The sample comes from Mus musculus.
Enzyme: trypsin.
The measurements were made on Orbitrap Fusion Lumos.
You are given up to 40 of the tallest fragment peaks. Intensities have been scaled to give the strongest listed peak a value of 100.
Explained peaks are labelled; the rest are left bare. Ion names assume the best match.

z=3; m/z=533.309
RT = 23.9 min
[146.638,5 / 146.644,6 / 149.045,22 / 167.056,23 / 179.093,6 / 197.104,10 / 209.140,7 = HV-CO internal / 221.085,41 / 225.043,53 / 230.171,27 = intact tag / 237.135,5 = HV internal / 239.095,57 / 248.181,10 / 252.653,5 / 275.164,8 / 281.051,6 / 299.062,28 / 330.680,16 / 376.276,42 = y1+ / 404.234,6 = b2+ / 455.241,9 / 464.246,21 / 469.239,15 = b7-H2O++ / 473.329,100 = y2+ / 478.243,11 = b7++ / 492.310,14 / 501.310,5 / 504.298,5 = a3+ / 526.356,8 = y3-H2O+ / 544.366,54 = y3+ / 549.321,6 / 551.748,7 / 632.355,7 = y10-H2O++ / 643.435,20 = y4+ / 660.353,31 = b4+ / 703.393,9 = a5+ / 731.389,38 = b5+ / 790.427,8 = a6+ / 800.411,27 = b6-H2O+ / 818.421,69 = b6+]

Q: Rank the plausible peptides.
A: [TMT6plex]-SSQQASHVAPK[TMT6plex]
How sure: 0.99
Other contenders: none close

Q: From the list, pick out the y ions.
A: y1, y2, y3 and y4.

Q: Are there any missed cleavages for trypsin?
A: No site was missed.